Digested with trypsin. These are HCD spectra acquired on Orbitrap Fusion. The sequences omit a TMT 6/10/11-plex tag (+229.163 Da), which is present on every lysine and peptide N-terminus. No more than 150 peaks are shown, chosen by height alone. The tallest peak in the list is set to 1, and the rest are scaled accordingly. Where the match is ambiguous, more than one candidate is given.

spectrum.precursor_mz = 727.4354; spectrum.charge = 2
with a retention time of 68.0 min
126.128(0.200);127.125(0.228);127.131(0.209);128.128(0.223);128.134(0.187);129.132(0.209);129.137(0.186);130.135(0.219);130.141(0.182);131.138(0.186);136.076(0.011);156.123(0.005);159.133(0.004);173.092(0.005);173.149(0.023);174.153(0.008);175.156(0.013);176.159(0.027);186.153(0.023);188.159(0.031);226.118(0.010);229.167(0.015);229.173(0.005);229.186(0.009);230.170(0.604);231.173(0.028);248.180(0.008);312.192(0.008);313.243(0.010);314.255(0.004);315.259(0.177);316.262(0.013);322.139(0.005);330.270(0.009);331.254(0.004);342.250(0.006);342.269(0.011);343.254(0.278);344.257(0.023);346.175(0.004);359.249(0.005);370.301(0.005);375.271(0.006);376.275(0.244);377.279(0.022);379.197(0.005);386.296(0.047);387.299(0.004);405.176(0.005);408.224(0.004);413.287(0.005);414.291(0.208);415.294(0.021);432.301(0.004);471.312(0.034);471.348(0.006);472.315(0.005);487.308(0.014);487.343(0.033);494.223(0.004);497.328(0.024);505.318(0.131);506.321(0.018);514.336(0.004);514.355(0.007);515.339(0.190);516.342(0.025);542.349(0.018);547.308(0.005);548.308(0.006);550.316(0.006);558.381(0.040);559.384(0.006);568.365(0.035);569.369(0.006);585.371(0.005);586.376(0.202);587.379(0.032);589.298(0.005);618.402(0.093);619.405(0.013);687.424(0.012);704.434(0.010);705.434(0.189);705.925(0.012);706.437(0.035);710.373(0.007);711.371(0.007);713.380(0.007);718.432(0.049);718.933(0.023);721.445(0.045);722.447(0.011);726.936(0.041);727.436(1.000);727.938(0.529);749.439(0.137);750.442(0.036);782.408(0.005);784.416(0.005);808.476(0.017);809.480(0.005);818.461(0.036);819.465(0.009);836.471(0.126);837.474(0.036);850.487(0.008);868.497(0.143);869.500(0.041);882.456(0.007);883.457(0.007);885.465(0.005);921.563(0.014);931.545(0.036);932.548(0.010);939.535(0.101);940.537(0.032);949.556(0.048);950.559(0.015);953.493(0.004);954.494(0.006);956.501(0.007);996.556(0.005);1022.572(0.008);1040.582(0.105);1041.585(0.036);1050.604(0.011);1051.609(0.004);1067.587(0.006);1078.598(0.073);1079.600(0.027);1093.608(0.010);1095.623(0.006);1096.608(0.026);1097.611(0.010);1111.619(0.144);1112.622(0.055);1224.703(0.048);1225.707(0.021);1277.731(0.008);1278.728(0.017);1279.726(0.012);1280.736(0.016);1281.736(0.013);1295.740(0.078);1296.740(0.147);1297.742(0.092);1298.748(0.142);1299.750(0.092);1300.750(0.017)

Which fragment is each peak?
m/z 376.275: y1
m/z 505.318: y2
m/z 618.402: y3
m/z 705.434: y4
m/z 868.497: y5
m/z 939.535: y6
m/z 1040.582: y7
m/z 1111.619: y8
m/z 343.254: b1
m/z 414.291: b2
m/z 515.339: b3
m/z 586.376: b4
m/z 749.439: b5
m/z 836.471: b6
m/z 949.556: b7
m/z 1078.598: b8
m/z 359.249: y1-NH3
m/z 487.308: y2-H2O
m/z 687.424: y4-H2O
m/z 850.487: y5-H2O
m/z 1022.572: y7-H2O
m/z 1093.608: y8-H2O
m/z 547.308: y8-H2O++
m/z 497.328: b3-H2O
m/z 568.365: b4-H2O
m/z 818.461: b6-H2O
m/z 931.545: b7-H2O
m/z 315.259: a1
m/z 386.296: a2
m/z 487.343: a3
m/z 558.381: a4
m/z 721.445: a5
m/z 808.476: a6
m/z 921.563: a7
m/z 1050.604: a8
m/z 718.432: precursor-H2O++
m/z 727.436: precursor++
m/z 173.092: int AT
m/z 322.139: int AYS
m/z 136.076: imm(Y)
m/z 230.170: whole tag
m/z 126.128: tag reporter
m/z 127.125: tag reporter
m/z 127.131: tag reporter
m/z 128.128: tag reporter
m/z 128.134: tag reporter
m/z 129.132: tag reporter
m/z 129.137: tag reporter
m/z 130.135: tag reporter
m/z 130.141: tag reporter
m/z 131.138: tag reporter
m/z 231.173: whole tag M+1
m/z 316.262: a1 M+1
m/z 344.257: b1 M+1
m/z 377.279: y1 M+1
m/z 387.299: a2 M+1
m/z 415.294: b2 M+1
m/z 506.321: y2 M+1
m/z 516.342: b3 M+1
m/z 559.384: a4 M+1
m/z 569.369: b4-H2O M+1
m/z 587.379: b4 M+1
m/z 619.405: y3 M+1
m/z 706.437: y4 M+1
m/z 718.933: precursor-H2O++ M+1
m/z 722.447: a5 M+1
m/z 727.938: precursor++ M+1
m/z 750.442: b5 M+1
m/z 809.480: a6 M+1
m/z 819.465: b6-H2O M+1
m/z 837.474: b6 M+1
m/z 869.500: y5 M+1
m/z 932.548: b7-H2O M+1
m/z 940.537: y6 M+1
m/z 950.559: b7 M+1
m/z 1041.585: y7 M+1
m/z 1051.609: a8 M+1
m/z 1079.600: b8 M+1
m/z 1112.622: y8 M+1

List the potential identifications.
LATAYSLEK
Certainty: 99%

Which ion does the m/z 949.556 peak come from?
m/z 949.556: b7, the first 7 residues (LATAYSL), charge 1+.

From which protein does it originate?
Uncharacterized protein, isoform B (Dmel\CG2269, A1Z847), residues 564 to 572 (shared; other genes: 2).